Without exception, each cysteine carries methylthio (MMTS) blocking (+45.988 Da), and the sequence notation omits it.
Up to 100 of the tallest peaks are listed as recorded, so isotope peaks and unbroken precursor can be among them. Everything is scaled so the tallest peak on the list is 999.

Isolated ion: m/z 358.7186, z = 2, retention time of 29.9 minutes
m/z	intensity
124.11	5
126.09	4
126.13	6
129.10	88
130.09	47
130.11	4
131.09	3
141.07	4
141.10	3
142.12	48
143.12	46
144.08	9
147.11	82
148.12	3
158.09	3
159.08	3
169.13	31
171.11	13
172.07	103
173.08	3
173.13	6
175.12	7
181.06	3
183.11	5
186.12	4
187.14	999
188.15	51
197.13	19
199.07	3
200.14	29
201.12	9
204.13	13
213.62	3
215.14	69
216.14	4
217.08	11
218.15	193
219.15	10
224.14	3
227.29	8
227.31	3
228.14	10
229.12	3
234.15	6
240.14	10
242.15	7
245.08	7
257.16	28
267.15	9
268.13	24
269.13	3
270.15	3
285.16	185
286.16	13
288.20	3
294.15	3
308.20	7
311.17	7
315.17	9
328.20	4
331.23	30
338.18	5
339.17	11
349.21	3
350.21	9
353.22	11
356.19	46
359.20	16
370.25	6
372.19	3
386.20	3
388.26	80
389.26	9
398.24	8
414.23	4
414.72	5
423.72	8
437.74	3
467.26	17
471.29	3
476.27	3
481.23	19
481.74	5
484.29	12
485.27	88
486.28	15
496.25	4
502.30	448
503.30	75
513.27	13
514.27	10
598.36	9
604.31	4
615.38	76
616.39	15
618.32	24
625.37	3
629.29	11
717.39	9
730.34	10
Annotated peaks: 147.11: y1 | 218.15: y2 | 331.23: y3 | 388.26: y4 | 502.30: y5 | 615.38: y6 | 308.20: y6^2+ | 215.14: b2 | 386.20: b4 | 129.10: y1-H2O | 130.09: y1-NH3 | 200.14: y2-H2O | 201.12: y2-NH3 | 370.25: y4-H2O | 485.27: y5-NH3 | 598.36: y6-NH3 | 197.13: b2-H2O | 311.17: b3-H2O | 187.14: a2 | 350.21: precursor-NH3^2+ | 143.12: int(GL-CO) | 144.08: int(NG-CO) | 171.11: int(GL) | 172.07: int(NG) | 228.14: int(IN) | 242.15: int(GLA) | 285.16: int(ING) | 356.19: int(NGLA) | 398.24: int(INGL) | 130.11: y1-H2O 13C | 131.09: y1-NH3 13C | 148.12: y1 13C | 173.08: int(NG) 13C | 188.15: a2 13C | 216.14: b2 13C | 219.15: y2 13C | 286.16: int(ING) 13C | 389.26: y4 13C | 486.28: y5-NH3 13C | 503.30: y5 13C | 616.39: y6 13C
Possible sequences:
1. TINGLAK [99%]
Modifications: none
Chemical formula: C31H57N9O10
Explained intensity: 85%
Bond coverage: 6 of 6
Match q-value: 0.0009
Measured neutral mass: 715.423 Da
Order not shown by the fragments: none

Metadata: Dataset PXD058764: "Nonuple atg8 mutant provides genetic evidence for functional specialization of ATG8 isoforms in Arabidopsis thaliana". The sample was obtained from Arabidopsis thaliana. Sample conditions: strain: Col-0; material: seedlings, 7-day-old; extract: streptavidin pull-down of biotinylated proteins, on-bead trypsin digest. The protease used was trypsin. The instrument was Orbitrap Exploris 480, and the fragmentation method was HCD.